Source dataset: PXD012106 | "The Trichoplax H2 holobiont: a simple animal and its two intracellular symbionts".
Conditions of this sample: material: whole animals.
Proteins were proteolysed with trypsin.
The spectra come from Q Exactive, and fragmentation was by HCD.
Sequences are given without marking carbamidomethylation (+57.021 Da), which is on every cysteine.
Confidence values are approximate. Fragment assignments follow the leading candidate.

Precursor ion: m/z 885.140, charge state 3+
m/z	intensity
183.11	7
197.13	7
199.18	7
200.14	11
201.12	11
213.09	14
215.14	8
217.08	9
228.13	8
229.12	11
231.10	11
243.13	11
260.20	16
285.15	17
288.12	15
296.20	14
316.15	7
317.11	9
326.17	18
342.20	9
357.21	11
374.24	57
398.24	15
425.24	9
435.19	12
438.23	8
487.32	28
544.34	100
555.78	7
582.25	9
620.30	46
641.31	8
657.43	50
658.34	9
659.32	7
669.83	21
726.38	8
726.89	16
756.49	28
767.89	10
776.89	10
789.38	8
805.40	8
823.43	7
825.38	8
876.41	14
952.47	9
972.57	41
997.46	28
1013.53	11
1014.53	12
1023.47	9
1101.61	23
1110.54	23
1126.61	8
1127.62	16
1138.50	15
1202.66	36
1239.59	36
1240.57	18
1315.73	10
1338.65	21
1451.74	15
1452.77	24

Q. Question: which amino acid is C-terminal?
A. The residue is lysine (K).

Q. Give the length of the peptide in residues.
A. 24 amino acid residues.

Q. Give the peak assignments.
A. y2 = 260.20, y3 = 374.24, y4 = 487.32, y5 = 544.34, y6 = 657.43, y7 = 756.49, y9 = 972.57, y10 = 1101.61, y11 = 1202.66, y12 = 1315.73, b3 = 288.12, b4 = 435.19, b5 = 582.25, b7 = 825.38, b9 = 997.46, b10 = 1110.54, b10(2+) = 555.78, b11 = 1239.59, b11(2+) = 620.30, b12 = 1338.65, b12(2+) = 669.83, b13 = 1451.74, b14(2+) = 776.89, y3-NH3 = 357.21, b14-H2O(2+) = 767.89, internal LT-H2O = 197.13, internal LN-CO = 200.14, internal EV-CO = 201.12, internal TE-H2O = 213.09, internal LT = 215.14, internal DT = 217.08, internal LN = 228.13, internal EV = 229.12, internal TE = 231.10, internal IE = 243.13, internal GLN = 285.15, internal SEV = 316.15, internal IEV = 342.20, internal IGLN = 398.24

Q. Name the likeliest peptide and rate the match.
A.
  SAEFFKDTAIEVLTESEVIGLNIK 99%

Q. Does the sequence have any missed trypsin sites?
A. The peptide has 1, after K6.

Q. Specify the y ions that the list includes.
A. y2, y3, y4, y5, y6, y7, y9, y10, y11 and y12.

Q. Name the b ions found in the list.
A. b3, b4, b5, b7, b9, b10, b11, b12, b13 and b14.

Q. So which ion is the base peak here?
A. The peak at m/z 544.34 is the ion y5, which here means the last 5 residues (GLNIK), charge 1+.